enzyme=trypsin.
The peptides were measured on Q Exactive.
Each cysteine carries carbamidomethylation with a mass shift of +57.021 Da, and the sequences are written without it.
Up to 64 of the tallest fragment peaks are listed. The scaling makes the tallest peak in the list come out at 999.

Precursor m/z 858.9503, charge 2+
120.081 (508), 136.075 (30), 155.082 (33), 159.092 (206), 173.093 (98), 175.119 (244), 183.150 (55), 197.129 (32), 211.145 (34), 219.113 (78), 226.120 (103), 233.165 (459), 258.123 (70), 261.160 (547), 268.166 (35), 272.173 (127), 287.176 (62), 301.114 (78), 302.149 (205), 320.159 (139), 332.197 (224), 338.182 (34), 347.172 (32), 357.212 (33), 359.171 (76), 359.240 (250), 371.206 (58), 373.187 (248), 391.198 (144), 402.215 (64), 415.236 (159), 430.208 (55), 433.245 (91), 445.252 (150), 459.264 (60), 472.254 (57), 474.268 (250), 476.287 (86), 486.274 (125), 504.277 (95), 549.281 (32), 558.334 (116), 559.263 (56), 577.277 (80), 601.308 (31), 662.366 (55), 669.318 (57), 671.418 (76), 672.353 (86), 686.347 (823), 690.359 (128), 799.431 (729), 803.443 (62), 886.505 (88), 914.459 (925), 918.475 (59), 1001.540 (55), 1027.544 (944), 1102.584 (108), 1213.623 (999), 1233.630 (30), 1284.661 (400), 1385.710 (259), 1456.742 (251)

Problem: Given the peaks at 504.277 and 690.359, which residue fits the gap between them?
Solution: Measured gap 186.082 versus residue mass 186.079: a match to tryptophan (W).

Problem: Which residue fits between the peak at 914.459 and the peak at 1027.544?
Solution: The distance between the peaks is 113.085, which fits the residue mass of leucine or isoleucine (L/I), 113.084.

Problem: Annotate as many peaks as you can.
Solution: y1+ +R = 175.119 | y3+ +AL = 359.240 | y4+ +D = 474.268 | y6+ +PD = 686.347 | y7+ +L = 799.431 | y8+ +D = 914.459 | y9+ +L = 1027.544 | y10+ +W = 1213.623 | y11+ +A = 1284.661 | y12+ +T = 1385.710 | y13+ +A = 1456.742 | b2+ +IF = 261.160 | b3+ +A = 332.197 | b4+ +T = 433.245 | b5+ +A = 504.277 | b6+ +W = 690.359 | b7+ +L = 803.443 | b8+ +D = 918.475 | y6-NH3+ = 669.318 | b4-H2O+ = 415.236 | b5-H2O+ = 486.274 | b6-H2O+ = 672.353 | a2+ = 233.165 | a5+ = 476.287 | a6+ = 662.366 | internal AT-H2O = 155.082 | internal AT = 173.093 | internal LP-CO = 183.150 | internal LP = 211.145 | internal FA = 219.113 | internal AW = 258.123 | internal FAT-H2O = 302.149 | internal FAT = 320.159 | internal TAW = 359.171 | internal AWL = 371.206 | internal FATA = 391.198 | internal ATAW = 430.208 | internal TAWL = 472.254 | imm F = 120.081 | imm W = 159.092

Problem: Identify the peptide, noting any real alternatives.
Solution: IFATAWLDLPDDALR, probability 99%

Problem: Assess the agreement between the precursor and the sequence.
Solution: The deviation from the calculated m/z of 858.9514 is -1.3 ppm.

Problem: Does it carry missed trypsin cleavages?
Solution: Count: 0.